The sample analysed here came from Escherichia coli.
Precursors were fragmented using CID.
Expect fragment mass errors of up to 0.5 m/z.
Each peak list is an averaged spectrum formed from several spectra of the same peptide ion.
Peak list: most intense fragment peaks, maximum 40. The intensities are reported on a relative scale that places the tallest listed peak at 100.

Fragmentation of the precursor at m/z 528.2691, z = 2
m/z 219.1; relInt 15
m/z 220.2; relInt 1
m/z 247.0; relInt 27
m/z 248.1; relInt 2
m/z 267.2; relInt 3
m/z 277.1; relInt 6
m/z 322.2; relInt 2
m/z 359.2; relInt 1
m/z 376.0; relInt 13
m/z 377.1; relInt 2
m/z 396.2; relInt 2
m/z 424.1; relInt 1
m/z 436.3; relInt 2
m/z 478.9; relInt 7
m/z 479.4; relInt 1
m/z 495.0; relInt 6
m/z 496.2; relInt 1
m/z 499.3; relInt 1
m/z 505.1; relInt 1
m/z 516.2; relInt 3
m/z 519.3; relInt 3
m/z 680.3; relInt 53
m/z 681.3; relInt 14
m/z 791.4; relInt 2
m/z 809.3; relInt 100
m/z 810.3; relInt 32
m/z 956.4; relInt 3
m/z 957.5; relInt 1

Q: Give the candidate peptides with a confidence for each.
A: VFEFPNFR
Probability correct: 99%

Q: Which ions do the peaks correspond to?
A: 322.2 = y2 +FR, 436.3 = y3 +N, 267.2 = y4++ +P, 680.3 = y5 +F, 809.3 = y6 +E, 956.4 = y7 +F, 478.9 = y7++, 247.0 = b2 +VF, 376.0 = b3 +E, 516.2 = y4-NH3, 396.2 = y6-H2O++, 219.1 = a2, 519.3 = parent-H2O++, 377.1 = b3 isotope, 681.3 = y5 isotope, 810.3 = y6 isotope, 957.5 = y7 isotope

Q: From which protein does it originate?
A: Phosphoglycerate kinase (pgk, P0A799), residues 312 to 319.

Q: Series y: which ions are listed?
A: y2, y3, y4, y5, y6 and y7.

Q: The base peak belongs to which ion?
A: Ion: y6. m/z: 809.3. Corresponds to the last 6 residues (EFPNFR), charge 1+.

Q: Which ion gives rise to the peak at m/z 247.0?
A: The ion at m/z 247.0 is b2, corresponding to the first 2 residues (VF), charge 1+.